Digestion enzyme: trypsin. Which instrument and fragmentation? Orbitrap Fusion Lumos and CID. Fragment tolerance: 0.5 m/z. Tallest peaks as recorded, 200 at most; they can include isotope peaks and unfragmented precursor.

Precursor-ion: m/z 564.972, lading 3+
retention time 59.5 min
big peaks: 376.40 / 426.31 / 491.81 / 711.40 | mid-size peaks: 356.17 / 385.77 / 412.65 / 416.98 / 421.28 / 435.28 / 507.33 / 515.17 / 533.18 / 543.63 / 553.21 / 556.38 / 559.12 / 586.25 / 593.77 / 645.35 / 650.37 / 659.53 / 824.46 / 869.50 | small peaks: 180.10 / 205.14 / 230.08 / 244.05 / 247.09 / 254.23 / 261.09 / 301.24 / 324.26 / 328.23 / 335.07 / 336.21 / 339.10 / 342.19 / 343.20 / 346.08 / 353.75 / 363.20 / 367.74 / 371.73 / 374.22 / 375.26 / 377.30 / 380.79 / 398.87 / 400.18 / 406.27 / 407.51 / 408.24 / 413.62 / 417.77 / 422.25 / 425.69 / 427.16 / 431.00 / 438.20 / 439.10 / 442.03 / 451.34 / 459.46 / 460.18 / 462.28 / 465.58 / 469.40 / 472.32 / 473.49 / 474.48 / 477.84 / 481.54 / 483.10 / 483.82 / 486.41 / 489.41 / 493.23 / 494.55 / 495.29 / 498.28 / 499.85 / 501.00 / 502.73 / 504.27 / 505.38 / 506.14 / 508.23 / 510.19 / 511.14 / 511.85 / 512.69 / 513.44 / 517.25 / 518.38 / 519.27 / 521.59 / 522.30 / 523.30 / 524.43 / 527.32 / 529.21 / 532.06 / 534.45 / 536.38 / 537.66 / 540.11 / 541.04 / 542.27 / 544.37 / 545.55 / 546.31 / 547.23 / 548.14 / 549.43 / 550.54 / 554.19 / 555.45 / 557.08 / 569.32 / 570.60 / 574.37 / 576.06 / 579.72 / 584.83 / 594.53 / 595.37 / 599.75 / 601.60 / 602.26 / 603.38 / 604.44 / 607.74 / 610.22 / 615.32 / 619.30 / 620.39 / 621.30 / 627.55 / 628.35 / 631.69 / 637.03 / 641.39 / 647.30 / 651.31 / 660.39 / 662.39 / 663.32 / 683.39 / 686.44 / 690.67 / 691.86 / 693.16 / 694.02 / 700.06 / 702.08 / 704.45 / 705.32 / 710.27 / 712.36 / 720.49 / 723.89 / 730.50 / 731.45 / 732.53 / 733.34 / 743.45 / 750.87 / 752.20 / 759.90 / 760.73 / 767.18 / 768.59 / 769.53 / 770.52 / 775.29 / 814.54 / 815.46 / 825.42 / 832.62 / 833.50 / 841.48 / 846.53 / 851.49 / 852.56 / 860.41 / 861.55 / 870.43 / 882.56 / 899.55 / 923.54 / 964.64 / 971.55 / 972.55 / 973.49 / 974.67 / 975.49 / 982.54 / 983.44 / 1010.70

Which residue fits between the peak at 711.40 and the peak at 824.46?
The distance between the peaks is 113.06, which fits the residue mass of leucine or isoleucine (L/I), 113.08.

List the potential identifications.
1. (+229.16)-AHMNSVLM(+15.99)GMK(+229.16) 99%

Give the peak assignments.
301.24 [b1]; 342.19 [b4++]; 356.17 [y4++]; 376.40 [y1]; 377.30 [y1 iso1]; 385.77 [b5++]; 412.65 [y5++]; 421.28 [b2-NH3]; 422.25 [b2-NH3 iso1]; 426.31 [b6-H2O++]; 435.28 [b6++]; 438.20 [b2]; 439.10 [b2 iso1]; 491.81 [b7++]; 507.33 [y2]; 508.23 [y2 iso1]; 556.38 [b8-H2O++]; 559.12 [parent-H2O+++]; 593.77 [b9++]; 628.35 [y9++]; 650.37 [b10-H2O++]; 659.53 [b10++]; 683.39 [b4]; 711.40 [y4]; 712.36 [y4 iso1]; 824.46 [y5]; 825.42 [y5 iso1]; 869.50 [b6]; 870.43 [b6 iso1]; 982.54 [b7]; 983.44 [b7 iso1]

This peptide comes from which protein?
Charged multivesicular body protein 3 (CHMP3, Q9Y3E7), residues 82 to 92.

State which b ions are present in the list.
b1, b2, b4, b5, b6, b7, b9 and b10.